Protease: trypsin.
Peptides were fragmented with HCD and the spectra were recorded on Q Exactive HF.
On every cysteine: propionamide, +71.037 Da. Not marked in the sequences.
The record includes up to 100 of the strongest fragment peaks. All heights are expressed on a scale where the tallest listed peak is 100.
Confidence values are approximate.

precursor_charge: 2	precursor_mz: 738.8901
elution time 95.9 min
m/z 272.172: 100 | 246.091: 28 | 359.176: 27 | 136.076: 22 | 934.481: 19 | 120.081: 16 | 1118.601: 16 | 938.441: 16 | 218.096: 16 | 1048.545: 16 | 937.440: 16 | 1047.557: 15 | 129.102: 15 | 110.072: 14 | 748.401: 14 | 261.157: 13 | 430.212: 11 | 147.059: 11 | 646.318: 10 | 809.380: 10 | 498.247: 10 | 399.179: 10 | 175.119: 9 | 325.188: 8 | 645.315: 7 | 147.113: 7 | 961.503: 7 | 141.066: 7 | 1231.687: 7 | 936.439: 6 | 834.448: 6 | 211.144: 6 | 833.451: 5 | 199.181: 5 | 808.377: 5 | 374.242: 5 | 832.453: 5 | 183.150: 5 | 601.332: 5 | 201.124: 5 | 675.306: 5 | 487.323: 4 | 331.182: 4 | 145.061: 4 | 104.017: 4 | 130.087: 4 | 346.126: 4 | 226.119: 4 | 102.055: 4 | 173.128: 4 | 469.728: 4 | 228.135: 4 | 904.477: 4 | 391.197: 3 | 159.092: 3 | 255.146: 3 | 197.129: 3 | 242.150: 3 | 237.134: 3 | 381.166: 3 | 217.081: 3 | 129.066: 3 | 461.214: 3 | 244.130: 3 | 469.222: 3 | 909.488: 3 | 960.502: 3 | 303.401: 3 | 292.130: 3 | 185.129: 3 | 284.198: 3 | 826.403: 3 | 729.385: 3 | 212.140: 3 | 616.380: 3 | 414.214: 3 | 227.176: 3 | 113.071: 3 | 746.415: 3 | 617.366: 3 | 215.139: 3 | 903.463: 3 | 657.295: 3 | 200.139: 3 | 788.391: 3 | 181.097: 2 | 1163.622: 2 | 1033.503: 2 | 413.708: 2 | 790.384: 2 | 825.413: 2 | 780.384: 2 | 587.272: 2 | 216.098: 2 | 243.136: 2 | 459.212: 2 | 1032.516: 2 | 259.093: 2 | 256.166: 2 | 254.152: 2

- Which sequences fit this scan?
  CAIALWFTLDPR
Confidence in the match: 0.99
Not ruled out: none found

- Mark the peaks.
  175.119 = y1 | 272.172 = y2 | 601.332 = y5 | 748.401 = y6 | 934.481 = y7 | 1047.557 = y8 | 1118.601 = y9 | 1231.687 = y10 | 246.091 = b2 | 359.176 = b3 | 430.212 = b4 | 255.146 = y2-NH3 | 147.059 = a1 | 218.096 = a2 | 331.182 = a3 | 185.129 = AI internal | 197.129 = TL-H2O internal | 215.139 = TL internal | 256.166 = AIA internal | 120.081 = immonium F | 159.092 = immonium W

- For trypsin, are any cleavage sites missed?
  No missed cleavages.